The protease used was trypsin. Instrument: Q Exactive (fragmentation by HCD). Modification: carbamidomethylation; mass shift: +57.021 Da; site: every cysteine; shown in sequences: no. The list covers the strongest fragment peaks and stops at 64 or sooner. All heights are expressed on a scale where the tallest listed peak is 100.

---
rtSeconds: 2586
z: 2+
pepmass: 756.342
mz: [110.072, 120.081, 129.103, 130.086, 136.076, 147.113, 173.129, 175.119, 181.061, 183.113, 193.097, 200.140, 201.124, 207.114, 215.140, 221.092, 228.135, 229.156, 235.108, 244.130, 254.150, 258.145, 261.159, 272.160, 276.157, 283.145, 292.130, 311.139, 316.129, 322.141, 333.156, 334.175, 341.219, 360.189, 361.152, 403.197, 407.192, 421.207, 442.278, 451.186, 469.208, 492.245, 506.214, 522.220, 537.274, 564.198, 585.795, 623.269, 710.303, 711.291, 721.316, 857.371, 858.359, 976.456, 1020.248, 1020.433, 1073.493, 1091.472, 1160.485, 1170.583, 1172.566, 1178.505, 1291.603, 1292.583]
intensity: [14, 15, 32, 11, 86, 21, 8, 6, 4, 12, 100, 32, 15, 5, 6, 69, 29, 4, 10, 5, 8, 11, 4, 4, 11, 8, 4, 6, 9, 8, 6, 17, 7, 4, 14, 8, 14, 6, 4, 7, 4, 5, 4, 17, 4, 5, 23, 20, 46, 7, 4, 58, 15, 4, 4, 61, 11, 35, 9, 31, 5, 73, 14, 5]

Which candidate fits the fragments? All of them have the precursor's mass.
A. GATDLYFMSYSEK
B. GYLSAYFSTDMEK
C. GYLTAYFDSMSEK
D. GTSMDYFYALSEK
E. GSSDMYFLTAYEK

(B)
Matched b and y ion counts: 2 for A, 14 for B, 6 for C, 2 for D and 2 for E.

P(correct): 99%
What each peak is: imm(F) (120.081) | y1-H2O (129.103) | y1-NH3 (130.086) | imm(Y) (136.076) | y1 (147.113) | int(LS-CO) (173.129) | int(LS-H2O) (183.113) | a2 (193.097) | int(LS) (201.124) | int(AY-CO) (207.114) | b2 (221.092) | int(AY) (235.108) | int(LSA-H2O) (254.150) | y2-H2O (258.145) | int(LSA) (272.160) | y2 (276.157) | int(YF-CO) (283.145) | int(YF) (311.139) | int(SAY) (322.141) | b3 (334.175) | b4-H2O (403.197) | y3 (407.192) | b4 (421.207) | int(FSTD) (451.186) | int(SAYF) (469.208) | b5 (492.245) | y4 (522.220) | y5 (623.269) | y6 (710.303) | y7 (857.371) | y8 (1020.433) | y9 (1091.472) | y10-H2O (1160.485) | y10 (1178.505)